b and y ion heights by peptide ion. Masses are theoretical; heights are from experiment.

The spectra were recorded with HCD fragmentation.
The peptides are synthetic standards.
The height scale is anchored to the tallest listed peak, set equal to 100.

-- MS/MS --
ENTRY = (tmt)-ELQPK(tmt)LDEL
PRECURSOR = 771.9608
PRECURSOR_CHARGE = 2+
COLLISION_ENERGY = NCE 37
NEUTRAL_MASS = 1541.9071
m/z (Th),I,ion
359.213,50,b(1)
472.297,38,b(2)
527.837,21,b(5)++
584.379,15,b(6)++
600.355,61,b(3)
641.892,100,b(7)++
697.408,2,b(4)
706.414,25,b(8)++
846.513,3,y(5)
943.566,52,y(6)
1071.625,6,y(7)
1184.709,8,y(8)

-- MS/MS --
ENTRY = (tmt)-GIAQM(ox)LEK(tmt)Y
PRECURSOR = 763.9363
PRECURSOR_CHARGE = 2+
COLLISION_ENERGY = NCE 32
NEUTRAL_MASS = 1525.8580
m/z (Th),I,ion
287.192,61,b(1)
400.276,100,b(2)
471.313,76,b(3)
539.339,98,y(2)
599.371,95,b(4)
668.382,64,y(3)
673.399,47,b(8)++
746.407,27,b(5)
781.466,61,y(4)
859.491,14,b(6)
928.501,20,y(5)
988.534,30,b(7)
1056.560,14,y(6)
1127.597,29,y(7)
1240.681,6,y(8)

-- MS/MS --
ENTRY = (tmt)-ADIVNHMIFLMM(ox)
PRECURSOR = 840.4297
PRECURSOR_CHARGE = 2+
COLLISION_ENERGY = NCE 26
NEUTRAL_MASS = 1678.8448
m/z (Th),I,ion
166.053,11,y(1)
297.094,26,y(2)
301.207,1,b(1)
410.178,10,y(3)
416.234,5,b(2)
440.248,26,b(6)++
505.768,50,b(7)++
529.318,2,b(3)
557.246,15,y(4)
562.310,67,b(8)++
628.387,3,b(4)
635.844,100,b(9)++
670.330,3,y(5)
692.386,68,b(10)++
742.430,10,b(5)
757.907,16,b(11)++
801.371,2,y(6)
879.489,10,b(6)
1010.529,11,b(7)
1123.613,13,b(8)
1264.625,1,y(10)
1270.682,5,b(9)
1383.766,3,b(10)

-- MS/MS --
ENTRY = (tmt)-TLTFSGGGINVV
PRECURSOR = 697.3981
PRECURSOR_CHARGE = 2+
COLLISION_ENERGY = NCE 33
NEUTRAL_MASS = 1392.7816
m/z (Th),I,ion
118.086,1,y(1)
217.155,8,y(2)
331.218,1,b(1)
444.302,7,b(2)
545.350,12,b(3)
692.418,17,b(4)
779.450,16,b(5)
836.472,10,b(6)
893.493,16,b(7)
950.514,100,b(8)
1063.599,20,b(9)
1177.641,23,b(10)

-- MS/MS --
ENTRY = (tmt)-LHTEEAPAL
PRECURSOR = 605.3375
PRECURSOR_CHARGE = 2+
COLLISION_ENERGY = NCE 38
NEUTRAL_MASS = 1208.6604
m/z (Th),I,ion
132.102,5,y(1)
203.139,21,y(2)
300.192,99,y(3)
343.254,35,b(1)
355.705,50,b(4)++
371.229,7,y(4)
420.227,100,b(5)++
455.745,68,b(6)++
480.313,54,b(2)
504.272,10,b(7)++
539.790,1,b(8)++
581.361,20,b(3)
710.403,30,b(4)
839.446,72,b(5)
910.483,42,b(6)

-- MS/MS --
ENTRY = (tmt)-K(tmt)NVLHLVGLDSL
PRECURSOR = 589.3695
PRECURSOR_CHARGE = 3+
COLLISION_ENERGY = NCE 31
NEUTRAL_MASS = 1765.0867
m/z (Th),I,ion
110.071,21,H immonium
132.102,12,y(1)
219.134,26,y(2)
334.161,6,y(3)
351.239,15,b(2)++
400.773,7,b(3)++
457.315,15,b(4)++
504.266,5,y(5)
525.845,100,b(5)++
582.387,67,b(6)++
603.335,4,y(6)
631.921,52,b(7)++
660.432,53,b(8)++
716.974,17,b(9)++
774.487,42,b(10)++
818.003,11,b(11)++
913.624,4,b(4)